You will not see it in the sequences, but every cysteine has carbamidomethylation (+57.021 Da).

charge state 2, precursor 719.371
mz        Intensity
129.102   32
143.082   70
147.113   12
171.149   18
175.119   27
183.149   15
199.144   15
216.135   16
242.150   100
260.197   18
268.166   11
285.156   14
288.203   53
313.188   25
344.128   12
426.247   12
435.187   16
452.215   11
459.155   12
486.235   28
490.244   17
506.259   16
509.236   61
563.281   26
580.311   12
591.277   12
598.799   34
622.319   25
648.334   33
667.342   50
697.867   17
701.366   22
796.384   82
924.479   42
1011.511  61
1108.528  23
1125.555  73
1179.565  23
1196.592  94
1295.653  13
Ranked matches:
  (carb)-VVANSKESYELR, 99%
Formula: C61H100N18O22
From protein: Large ribosomal subunit protein eL22 (RPL22, P35268)
Residues: 102-113
Species: Homo sapiens
Precursor neutral mass: 1436.727 Da
Order taken from the database: Y9-E10
Peak annotations:
143.082,b1
175.119,y1
216.135,internal-SK
242.150,b2
285.156,internal-VAN
288.203,y2
313.188,b3
506.259,y8^2
563.281,y9^2
580.311,y4
598.799,y10^2
648.334,y11^2
667.342,y5
796.384,y6
924.479,y7
1011.511,y8
1108.528,y9-17
1125.555,y9
1179.565,y10-17
1196.592,y10
1295.653,y11

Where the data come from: This one is from Homo sapiens. Recorded for this sample: clinical group: histologically normal; time: fetal; material: heart; extract: basic reversed-phase peptide fractionation; method: basic reversed-phase fractionation, LTQ Orbitrap Elite; fraction: 09. Protein cleavage by trypsin. Fragmentation | HCD.